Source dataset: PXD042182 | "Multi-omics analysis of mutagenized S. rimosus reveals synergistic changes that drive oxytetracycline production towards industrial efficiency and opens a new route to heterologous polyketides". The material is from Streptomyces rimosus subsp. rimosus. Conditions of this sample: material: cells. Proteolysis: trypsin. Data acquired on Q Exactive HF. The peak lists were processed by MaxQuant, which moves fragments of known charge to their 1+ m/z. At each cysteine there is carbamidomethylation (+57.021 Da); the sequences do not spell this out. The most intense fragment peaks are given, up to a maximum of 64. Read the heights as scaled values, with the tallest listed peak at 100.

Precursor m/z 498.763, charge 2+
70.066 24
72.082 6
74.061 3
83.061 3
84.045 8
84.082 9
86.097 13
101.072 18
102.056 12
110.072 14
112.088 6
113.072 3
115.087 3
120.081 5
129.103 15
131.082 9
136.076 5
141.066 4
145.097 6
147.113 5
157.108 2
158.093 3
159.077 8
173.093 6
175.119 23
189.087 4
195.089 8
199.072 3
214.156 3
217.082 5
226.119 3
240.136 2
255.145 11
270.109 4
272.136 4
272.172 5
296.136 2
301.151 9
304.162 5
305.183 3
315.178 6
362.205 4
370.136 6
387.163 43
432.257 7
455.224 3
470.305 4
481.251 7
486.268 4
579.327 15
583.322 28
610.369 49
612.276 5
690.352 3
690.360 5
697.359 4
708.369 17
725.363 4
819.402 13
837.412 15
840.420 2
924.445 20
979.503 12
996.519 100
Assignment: RDDPQLPR (0.99)
Mods: none
Molecular formula: C41H69N15O14
Theoretical neutral mass: 995.5148 Da
Matched intensity: 52%
Protein match: Phage T7 F exclusion suppressor FxsA (SRIMR7_01135, A0ABY3YS98)
Organism: Streptomyces rimosus
Observed mass: 995.511 Da
Stretches of unproven order: P4-Q5
Fragment assignments: immonium P 70.07, immonium Q-NH3 84.05, immonium L/I 86.10, immonium Q 101.07, immonium R-NH3 112.09, y(1)-H2O 157.11, y(1)-NH3 158.09, y(1) 175.12, y(2)-NH3 255.15, b(2) 272.14, y(2) 272.17, b(3)-NH3 370.14, b(3) 387.16, y(5) 610.37, b(5) 612.28, a(6) 697.36, y(6)-NH3 708.37, b(6) 725.36, y(7) 840.42, parent 996.52